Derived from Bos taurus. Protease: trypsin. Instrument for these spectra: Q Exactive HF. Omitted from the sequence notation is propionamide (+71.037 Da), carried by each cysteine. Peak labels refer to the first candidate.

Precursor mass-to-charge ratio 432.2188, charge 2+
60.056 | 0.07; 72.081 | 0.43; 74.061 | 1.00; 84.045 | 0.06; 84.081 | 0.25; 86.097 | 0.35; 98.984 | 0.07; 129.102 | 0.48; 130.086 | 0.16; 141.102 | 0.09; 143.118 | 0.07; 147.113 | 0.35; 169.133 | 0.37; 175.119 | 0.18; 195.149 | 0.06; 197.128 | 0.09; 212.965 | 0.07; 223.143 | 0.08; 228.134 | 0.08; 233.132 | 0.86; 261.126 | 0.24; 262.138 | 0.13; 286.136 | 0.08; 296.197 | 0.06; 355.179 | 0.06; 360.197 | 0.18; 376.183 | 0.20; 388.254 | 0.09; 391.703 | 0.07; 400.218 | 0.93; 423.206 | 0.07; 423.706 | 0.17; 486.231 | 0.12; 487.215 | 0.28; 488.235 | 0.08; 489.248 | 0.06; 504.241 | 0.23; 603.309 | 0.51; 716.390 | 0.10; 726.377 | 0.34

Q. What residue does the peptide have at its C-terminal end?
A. Lysine, i.e. K.

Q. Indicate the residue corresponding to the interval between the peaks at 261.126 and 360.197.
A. A difference of 99.071 is observed; it matches valine (V), residue mass 99.068.

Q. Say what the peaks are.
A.
Imm-V	72.081
Imm-Q-NH3	84.045
Imm-K-NH3	84.081
Imm-L/I	86.097
y1-H2O	129.102
y1-NH3	130.086
y1	147.113
b2-CH4SO	197.128
internal-VQ	228.134
a2	233.132
b2	261.126
y2	262.138
b3-CH4SO	296.197
b3	360.197
y3	376.183
p-CH4SO++	400.218
p-NH3++	423.706
y4-H2O	486.231
y4-NH3	487.215
y4	504.241
y5	603.309
y6	716.390

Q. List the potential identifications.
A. {"M[Oxidation]LVQNDK": 0.99}

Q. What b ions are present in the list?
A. b2 and b3.

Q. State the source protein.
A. medium-chain acyl-CoA ligase (ACSM3, F1MES1), residues 332 to 338.